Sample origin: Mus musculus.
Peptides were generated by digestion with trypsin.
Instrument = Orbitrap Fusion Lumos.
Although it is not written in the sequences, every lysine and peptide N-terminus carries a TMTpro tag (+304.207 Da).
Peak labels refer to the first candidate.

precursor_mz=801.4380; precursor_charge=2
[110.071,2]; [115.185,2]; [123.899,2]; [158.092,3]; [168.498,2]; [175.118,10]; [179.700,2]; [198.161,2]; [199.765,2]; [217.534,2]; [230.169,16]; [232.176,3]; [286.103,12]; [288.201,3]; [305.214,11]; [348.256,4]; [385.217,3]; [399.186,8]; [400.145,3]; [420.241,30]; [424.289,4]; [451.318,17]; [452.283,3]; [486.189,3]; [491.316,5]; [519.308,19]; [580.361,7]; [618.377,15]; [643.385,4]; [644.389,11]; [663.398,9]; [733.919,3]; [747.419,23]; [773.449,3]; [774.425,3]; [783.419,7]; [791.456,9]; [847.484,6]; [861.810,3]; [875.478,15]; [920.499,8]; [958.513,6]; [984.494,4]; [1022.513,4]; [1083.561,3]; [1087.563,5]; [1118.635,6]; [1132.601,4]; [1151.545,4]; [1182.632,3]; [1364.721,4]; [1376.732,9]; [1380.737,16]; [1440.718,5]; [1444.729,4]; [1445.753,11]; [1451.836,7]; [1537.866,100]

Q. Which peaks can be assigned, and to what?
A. 451.318 -> y1, 580.361 -> y2, 984.494 -> y5, 1083.561 -> y6, 1182.632 -> y7, 420.241 -> b1, 519.308 -> b2, 618.377 -> b3, 747.419 -> b4, 875.478 -> b5, 1022.513 -> b6, 1151.545 -> b7, 663.398 -> y3-CH4SO, 791.456 -> y4-CH4SO, 920.499 -> y5-CH4SO, 1118.635 -> y7-CH4SO, 958.513 -> b6-CH4SO, 1087.563 -> b7-CH4SO, 491.316 -> a2, 847.484 -> a5, 305.214 -> cleaved tag

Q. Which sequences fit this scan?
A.
* DVVEQM(+15.99)EK: confident, 99%

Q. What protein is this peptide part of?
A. Kinectin (Ktn1, Q61595), residues 731 to 738.